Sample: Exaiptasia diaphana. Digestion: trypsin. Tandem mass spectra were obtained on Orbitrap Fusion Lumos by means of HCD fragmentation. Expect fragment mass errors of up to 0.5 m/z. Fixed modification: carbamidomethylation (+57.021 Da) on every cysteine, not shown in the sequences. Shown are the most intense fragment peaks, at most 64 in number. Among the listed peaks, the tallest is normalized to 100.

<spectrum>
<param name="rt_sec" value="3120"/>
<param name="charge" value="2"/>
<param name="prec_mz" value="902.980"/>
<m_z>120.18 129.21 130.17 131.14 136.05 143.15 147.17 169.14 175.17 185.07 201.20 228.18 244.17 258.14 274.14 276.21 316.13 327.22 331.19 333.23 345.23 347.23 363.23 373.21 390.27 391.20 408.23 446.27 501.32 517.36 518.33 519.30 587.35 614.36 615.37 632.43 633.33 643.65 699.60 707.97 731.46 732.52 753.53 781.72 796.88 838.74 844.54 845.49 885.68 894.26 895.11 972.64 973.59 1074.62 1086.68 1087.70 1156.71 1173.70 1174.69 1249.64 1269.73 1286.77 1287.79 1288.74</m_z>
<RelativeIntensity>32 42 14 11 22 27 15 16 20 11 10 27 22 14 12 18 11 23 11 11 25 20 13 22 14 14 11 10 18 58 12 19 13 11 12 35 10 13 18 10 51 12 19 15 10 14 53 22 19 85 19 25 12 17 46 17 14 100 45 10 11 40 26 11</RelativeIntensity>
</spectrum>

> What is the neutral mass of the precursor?
Evaluating 2 × (m/z − 1.00728) gives 1803.945 Da.

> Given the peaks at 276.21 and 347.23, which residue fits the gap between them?
Taking the difference yields 71.02, in agreement with alanine (A), residue mass 71.04.

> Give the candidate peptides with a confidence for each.
EGGFQLSNKIVDAVATR
Match confidence: firm

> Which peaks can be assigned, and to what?
y1 (175.17) | y2 (276.21) | y3 (347.23) | y4 (446.27) | y5 (517.36) | y6 (632.43) | y7 (731.46) | y8 (844.54) | y9 (972.64) | y10 (1086.68) | y11 (1173.70) | y12 (1286.77) | y13^2+ (707.97) | y14^2+ (781.72) | y16^2+ (838.74) | b3 (244.17) | b4 (391.20) | b5 (519.30) | b10 (1074.62) | y12-NH3 (1269.73) | b2-H2O (169.14) | b4-H2O (373.21) | b5-H2O (501.32) | a4 (363.23) | y11^2+ or b11^2+ (587.35) | b6-H2O or y6-H2O (614.36) | b6-NH3 or y6-NH3 (615.37) | y11-NH3 or b11-NH3 (1156.71) | prec-H2O^2+ (894.26) | imm F (120.18) | y5 13C (518.33) | y6 13C (633.33) | y7 13C (732.52) | y8 13C (845.49) | y9 13C (973.59) | y10 13C (1087.70) | y11 13C (1174.69) | y12 13C (1287.79)